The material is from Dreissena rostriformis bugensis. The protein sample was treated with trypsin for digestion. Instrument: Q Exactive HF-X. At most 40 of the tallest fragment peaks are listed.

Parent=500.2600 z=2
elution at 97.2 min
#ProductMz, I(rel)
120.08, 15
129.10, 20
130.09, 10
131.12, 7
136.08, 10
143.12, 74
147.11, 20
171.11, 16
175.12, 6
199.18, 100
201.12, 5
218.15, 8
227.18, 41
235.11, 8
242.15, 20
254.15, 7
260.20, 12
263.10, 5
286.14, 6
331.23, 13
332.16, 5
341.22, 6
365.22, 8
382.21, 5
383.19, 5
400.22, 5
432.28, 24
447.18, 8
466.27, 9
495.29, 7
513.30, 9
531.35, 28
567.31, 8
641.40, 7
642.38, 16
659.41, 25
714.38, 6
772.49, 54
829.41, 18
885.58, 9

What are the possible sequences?
GIDFTTFAK
Chance of being right: 99%

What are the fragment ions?
120.08  imm. F
129.10  y1-H2O
130.09  y1-NH3
143.12  a2
147.11  y1
171.11  b2
201.12  y2-NH3
218.15  y2
286.14  b3
466.27  y4
567.31  y5
714.38  y6
829.41  y7

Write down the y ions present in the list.
y1, y2, y4, y5, y6 and y7.

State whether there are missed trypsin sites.
Missed sites: 0.

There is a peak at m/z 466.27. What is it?
The peak at m/z 466.27 is assigned to y4, which represents the last 4 residues (TFAK), charge 1+.